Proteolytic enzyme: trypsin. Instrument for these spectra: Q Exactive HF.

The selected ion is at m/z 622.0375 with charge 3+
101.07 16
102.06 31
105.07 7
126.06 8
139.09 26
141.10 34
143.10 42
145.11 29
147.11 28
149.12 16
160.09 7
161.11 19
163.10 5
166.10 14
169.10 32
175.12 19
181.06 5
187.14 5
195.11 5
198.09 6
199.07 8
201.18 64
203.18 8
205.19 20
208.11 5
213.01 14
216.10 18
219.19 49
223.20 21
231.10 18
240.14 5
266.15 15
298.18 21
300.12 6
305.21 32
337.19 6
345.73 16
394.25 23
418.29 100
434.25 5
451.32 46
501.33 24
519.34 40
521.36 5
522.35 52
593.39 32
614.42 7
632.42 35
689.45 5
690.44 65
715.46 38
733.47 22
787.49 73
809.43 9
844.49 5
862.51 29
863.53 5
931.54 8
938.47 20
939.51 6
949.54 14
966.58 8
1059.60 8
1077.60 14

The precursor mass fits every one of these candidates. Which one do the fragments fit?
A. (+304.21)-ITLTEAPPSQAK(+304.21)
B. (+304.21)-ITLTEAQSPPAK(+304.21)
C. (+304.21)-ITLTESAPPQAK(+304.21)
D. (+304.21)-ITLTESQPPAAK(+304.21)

(+304.21)-ITLTESQPPAAK(+304.21), option D. Looking at matched b and y ions, we get 8 for A, 8 for B, 8 for C and 14 for D.

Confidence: 99%
Peaks accounted for: 101.07 Q immonium, 102.06 E immonium, 141.10 internal-PA-CO, 169.10 internal-PA, 195.11 internal-PP, 216.10 internal-SQ, 231.10 internal-TE, 266.15 internal-PPA, 305.21 tag ion, 337.19 internal-PPAA, 345.73 y(4)++, 394.25 y(5)++, 418.29 b(1)+, 451.32 y(1)+, 501.33 b(2)-H2O+, 519.34 b(2)+, 522.35 y(2)+, 593.39 y(3)+, 614.42 b(3)-H2O+, 632.42 b(3)+, 690.44 y(4)+, 715.46 b(4)-H2O+, 733.47 b(4)+, 787.49 y(5)+, 844.49 b(5)-H2O+, 862.51 b(5)+, 931.54 b(6)-H2O+, 949.54 b(6)+, 1059.60 b(7)-H2O+, 1077.60 b(7)+